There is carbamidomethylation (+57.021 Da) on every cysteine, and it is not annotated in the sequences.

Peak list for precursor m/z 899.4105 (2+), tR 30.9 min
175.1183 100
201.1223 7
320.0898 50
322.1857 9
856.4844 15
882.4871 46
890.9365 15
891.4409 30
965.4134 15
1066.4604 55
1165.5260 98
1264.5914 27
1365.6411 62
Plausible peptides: {"GM[Oxidation]DITVVTSATTDEEGR": "probable, 90%"}
Monoisotopic mass: 1796.8098 Da
Precursor mass error: -1.9 ppm
Matched intensity: 78%
Precursor neutral mass: 1796.806 Da
Order taken from the database: G1-D3, S9-G16
Identified fragments: y1 175.1183 | int(TV) 201.1223 | b3 320.0898 | y9 965.4134 | y10 1066.4604 | y11 1165.5260 | y12 1264.5914 | y13 1365.6411

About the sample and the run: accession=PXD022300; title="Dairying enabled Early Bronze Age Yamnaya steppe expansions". Experimental condition: organism: Homo sapiens; material: dental calculus (ancient). Proteolysis was carried out with trypsin. Acquisition instrument: Q Exactive HF.